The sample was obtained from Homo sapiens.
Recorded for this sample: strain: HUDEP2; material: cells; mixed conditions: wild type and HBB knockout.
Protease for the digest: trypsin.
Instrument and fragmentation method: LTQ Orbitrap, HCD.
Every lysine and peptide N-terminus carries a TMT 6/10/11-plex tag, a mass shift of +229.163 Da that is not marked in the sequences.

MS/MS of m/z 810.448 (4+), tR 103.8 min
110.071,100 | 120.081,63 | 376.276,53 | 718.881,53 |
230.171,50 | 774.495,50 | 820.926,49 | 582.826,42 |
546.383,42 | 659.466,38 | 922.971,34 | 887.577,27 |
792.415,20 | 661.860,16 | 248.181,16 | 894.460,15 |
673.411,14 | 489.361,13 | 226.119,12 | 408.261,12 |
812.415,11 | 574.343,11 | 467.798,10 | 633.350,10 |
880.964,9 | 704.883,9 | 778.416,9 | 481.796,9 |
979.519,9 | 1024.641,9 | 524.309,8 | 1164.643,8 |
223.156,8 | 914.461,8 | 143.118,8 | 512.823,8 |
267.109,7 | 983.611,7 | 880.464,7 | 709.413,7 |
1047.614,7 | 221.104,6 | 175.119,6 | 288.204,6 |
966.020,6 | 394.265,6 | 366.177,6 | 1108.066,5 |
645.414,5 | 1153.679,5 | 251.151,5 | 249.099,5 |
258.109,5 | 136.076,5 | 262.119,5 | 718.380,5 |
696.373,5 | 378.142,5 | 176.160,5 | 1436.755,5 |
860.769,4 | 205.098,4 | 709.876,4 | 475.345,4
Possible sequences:
#1 KNNFSDTGNFGFGIQEHIDLGIK - 0.90
PTMs: only the fixed ones
Molecular formula: C138[13C]12H231N34[15N]3O42
Matched intensity: 81%
Bonds covered: 19 of 22
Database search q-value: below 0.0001
From protein: Large ribosomal subunit protein uL5 (RPL11, P62913)
Observed mass: 3237.763 Da
Residues the ladder does not order: K1-N3, S5-D6
Annotated peaks: Imm-H (110.071), Imm-F (120.081), FG internal (205.098), HI-CO internal (223.156), tag ion (230.171), EH-H2O internal (249.099), HI internal (251.151), QE internal (258.109), NF internal (262.119), EH internal (267.109), HID internal (366.177), y_1 (376.276), b_3(2+) (408.261), b_4(2+) (481.796), y_2 (489.361), y_7(2+) (512.823), y_3 (546.383), b_6(2+) (582.826), b_7(2+) (633.350), y_4 (659.466), b_8(2+) (661.860), b_9-H2O(2+) (709.876), b_9(2+) (718.881), y_5 (774.495), b_10(2+) (792.415), b_11-NH3(2+) (812.415), b_11(2+) (820.926), b_19(3+) (860.769), y_6 (887.577), b_12(2+) (894.460), b_13-NH3(2+) (914.461), b_13(2+) (922.971), b_14(2+) (979.519), y_7 (1024.641), b_16(2+) (1108.066), y_8 (1153.679), b_6 (1164.643), b_9 (1436.755)